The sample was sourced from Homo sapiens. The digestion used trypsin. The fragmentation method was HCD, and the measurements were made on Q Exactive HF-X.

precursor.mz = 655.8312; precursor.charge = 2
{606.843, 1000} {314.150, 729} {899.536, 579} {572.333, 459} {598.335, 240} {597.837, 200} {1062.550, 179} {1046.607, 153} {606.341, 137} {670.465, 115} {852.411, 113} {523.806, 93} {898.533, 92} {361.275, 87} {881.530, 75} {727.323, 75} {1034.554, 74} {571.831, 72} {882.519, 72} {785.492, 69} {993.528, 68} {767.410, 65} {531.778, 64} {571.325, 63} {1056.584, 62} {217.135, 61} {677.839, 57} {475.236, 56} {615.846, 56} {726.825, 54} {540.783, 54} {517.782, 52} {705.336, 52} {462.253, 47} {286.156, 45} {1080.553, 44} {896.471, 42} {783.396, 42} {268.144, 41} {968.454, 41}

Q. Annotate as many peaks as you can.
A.
ion	m/z
y3	361.28
y5	670.47
y6	785.49
y7	899.54
y8	1046.61
y8++	523.81
y9++	572.33
y7-H2O	881.53
b3-H3PO4	314.15
b6-H3PO4	705.34
b7-H3PO4	852.41
b8-H3PO4++	475.24
b9-H3PO4	1062.55
b9-H3PO4++	531.78
parent-H3PO4++	606.84

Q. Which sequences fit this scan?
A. {"S(ph)PFNDR(+6)FPLK(+4)": "99%"}

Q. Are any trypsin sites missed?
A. There are none.

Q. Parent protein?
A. Pre-mRNA cleavage complex 2 protein Pcf11 (PCF11, O94913), residues 705 to 714.